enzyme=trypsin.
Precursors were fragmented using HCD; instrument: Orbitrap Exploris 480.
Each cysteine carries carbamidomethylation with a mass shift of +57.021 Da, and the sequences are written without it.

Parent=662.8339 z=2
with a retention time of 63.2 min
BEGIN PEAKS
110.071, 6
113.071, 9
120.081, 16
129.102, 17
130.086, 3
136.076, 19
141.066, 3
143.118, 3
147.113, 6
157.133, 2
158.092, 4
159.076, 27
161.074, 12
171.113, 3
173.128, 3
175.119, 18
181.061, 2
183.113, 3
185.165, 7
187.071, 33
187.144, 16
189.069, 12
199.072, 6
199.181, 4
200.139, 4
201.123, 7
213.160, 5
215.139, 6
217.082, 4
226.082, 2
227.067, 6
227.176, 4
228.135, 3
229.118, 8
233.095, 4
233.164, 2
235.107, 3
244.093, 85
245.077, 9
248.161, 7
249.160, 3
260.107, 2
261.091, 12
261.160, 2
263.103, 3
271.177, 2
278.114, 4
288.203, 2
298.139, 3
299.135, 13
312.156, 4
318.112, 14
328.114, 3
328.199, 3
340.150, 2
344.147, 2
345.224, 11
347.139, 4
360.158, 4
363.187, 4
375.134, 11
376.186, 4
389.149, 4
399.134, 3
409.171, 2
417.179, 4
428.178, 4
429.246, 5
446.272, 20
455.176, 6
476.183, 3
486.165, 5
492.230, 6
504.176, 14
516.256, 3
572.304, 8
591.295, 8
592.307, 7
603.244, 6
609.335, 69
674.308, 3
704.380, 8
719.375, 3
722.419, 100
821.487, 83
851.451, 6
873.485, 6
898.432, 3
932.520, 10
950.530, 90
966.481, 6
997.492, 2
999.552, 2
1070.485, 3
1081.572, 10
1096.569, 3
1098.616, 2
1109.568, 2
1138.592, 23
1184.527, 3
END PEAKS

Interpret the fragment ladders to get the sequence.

Precursor m/z 662.8339, charge 2+, neutral mass 1323.653 Da.

Reading from the C-terminal end, the y series starts at water plus a proton (19.018):
y1 175.119: +156.101 = R
y2 288.203: +113.084 = L/I
y3 345.224: +57.021 = G
y4 446.272: +101.048 = T
y5 609.335: +163.063 = Y
y6 722.419: +113.084 = L/I
y7 821.487: +99.068 = V
y8 950.530: +129.043 = E
y9 1081.572: +131.042 = M
y10 1138.592: +57.020 = G
Last y ion to whole peptide (MH+): 186.07 = maybe W, or A + D, or E + G; order not shown

b ladder as read from the N-terminus, with a proton (1.007) as the base:
b? 187.071: +186.064 = maybe W, or A + D, or E + G; order not shown
b? 244.093: +57.022 = G
b? 375.134: +131.041 = M
b? 504.176: +129.042 = E
b? 603.244: +99.068 = V

Sequence with mass gaps: <186.064>GMEVLYTGLR. I and L are not distinguished.

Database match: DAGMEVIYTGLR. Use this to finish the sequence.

Gap 186.064 -> DA (186.064)
Peptide mass: 1323.649 Da (calculated).

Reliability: secure, 99%
Peak labels:
- 136.076: imm Y
- 143.118: int. GL-CO
- 158.092: y1-NH3+
- 159.076: a2+
- 161.074: int. GM-CO
- 171.113: int. GL
- 175.119: y1+
- 185.165: int. VI-CO
- 187.071: b2+
- 189.069: int. GM
- 201.123: int. EV-CO
- 213.160: int. VI
- 226.082: b3-H2O+
- 229.118: int. EV
- 233.095: int. ME-CO
- 244.093: b3+
- 260.107: int. AGM
- 261.091: int. ME
- 271.177: y2-NH3+
- 288.203: y2+
- 318.112: int. GME
- 328.199: y3-NH3+
- 345.224: y3+
- 347.139: a4+
- 360.158: int. MEV
- 375.134: b4+
- 389.149: int. AGME
- 417.179: int. GMEV
- 429.246: y4-NH3+
- 446.272: y4+
- 476.183: a5+
- 486.165: b5-H2O+
- 504.176: b5+
- 592.307: y5-NH3+
- 603.244: b6+
- 609.335: y5+
- 722.419: y6+
- 821.487: y7+
- 932.520: y8-H2O+
- 950.530: y8+
- 1081.572: y9+
- 1138.592: y10+